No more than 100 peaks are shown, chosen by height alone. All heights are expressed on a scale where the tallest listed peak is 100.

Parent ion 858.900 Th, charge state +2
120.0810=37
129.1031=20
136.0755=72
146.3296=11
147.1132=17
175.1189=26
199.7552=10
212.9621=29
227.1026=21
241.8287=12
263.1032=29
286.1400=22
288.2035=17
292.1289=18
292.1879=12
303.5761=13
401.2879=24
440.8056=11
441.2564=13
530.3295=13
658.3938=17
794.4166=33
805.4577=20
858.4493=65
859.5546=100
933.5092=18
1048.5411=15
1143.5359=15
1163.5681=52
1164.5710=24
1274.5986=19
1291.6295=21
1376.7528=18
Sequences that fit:
  FDYQDDQFQELLR [confident, 99%]
Modifications: none | Molecular formula: C77H109N19O26 | Share of listed intensity explained: 50% | Backbone bonds with an ion: 11 of 12 | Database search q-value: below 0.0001 | Neutral mass: 1715.785 Da
Peak assignments: 136.0755 imm(Y), 1163.5681 y9+, 120.0810 imm(F), 263.1032 b2+, 175.1189 y1+, 401.2879 y3+, 1164.5710 y9+ isotope, 1291.6295 y10+, 805.4577 y6+, 1274.5986 y10-NH3+, 292.1289 internal YQ, 933.5092 y7+, 658.3938 y5+, 288.2035 y2+, 1048.5411 y8+, 530.3295 y4+

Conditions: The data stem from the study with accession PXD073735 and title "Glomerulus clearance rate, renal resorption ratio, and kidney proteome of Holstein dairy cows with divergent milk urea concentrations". The origin of the sample is Bos taurus. Proteolysis: trypsin. For these measurements the instrument was Q Exactive HF.